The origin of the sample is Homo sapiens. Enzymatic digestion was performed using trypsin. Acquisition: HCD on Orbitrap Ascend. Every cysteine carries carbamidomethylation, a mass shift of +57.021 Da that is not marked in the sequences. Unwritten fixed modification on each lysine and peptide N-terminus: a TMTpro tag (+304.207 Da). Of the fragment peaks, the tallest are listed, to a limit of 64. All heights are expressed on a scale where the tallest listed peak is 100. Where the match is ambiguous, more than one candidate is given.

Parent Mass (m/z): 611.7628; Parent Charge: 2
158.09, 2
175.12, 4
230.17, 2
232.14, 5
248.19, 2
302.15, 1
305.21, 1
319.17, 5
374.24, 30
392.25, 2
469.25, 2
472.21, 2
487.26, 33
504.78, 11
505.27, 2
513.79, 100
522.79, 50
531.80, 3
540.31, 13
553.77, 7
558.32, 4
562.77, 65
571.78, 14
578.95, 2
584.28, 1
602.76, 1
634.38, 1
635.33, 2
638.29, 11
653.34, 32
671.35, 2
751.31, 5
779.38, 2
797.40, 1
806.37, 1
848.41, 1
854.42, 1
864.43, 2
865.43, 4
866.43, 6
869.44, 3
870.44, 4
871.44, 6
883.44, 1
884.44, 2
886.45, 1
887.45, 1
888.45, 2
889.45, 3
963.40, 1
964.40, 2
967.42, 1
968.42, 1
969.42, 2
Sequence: S(ph)PS(ph)PASGR - 99%
Modifications: phosphorylation on S1 and phosphorylation on S3
Calculated monoisotopic mass: 1221.5117 Da
Precursor mass error: -0.5 ppm
Matched intensity: 37%
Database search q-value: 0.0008
From protein: Serine/arginine repetitive matrix protein 2 (SRRM2, Q9UQ35)
Location: 295-302
Precursor neutral mass: 1221.511 Da
Peak assignments:
158.09, 2 y1-NH3
175.12, 4 y1
230.17, 2 unknown
232.14, 5 y2
248.19, 2 unknown
302.15, 1 y3-NH3
305.21, 1 tag ion
319.17, 5 y3
374.24, 30 unknown
392.25, 2 unknown
469.25, 2 y5-H2O
472.21, 2 b1
487.26, 33 y5
504.78, 11 unknown
505.27, 2 unknown
513.79, 100 unknown
522.79, 50 unknown
531.80, 3 unknown
540.31, 13 unknown
553.77, 7 unknown
558.32, 4 unknown
562.77, 65 prec-H3PO4^2+
571.78, 14 unknown
578.95, 2 unknown
584.28, 1 unknown
602.76, 1 prec-H2O^2+
634.38, 1 unknown
635.33, 2 unknown
638.29, 11 b3-H3PO4
653.34, 32 y7-H3PO4
671.35, 2 unknown
751.31, 5 y7
779.38, 2 unknown
797.40, 1 unknown
806.37, 1 b5-H3PO4
848.41, 1 unknown
854.42, 1 unknown
864.43, 2 unknown
865.43, 4 unknown
866.43, 6 unknown
869.44, 3 unknown
870.44, 4 unknown
871.44, 6 unknown
883.44, 1 unknown
884.44, 2 unknown
886.45, 1 unknown
887.45, 1 unknown
888.45, 2 unknown
889.45, 3 unknown
963.40, 1 unknown
964.40, 2 unknown
967.42, 1 unknown
968.42, 1 unknown
969.42, 2 unknown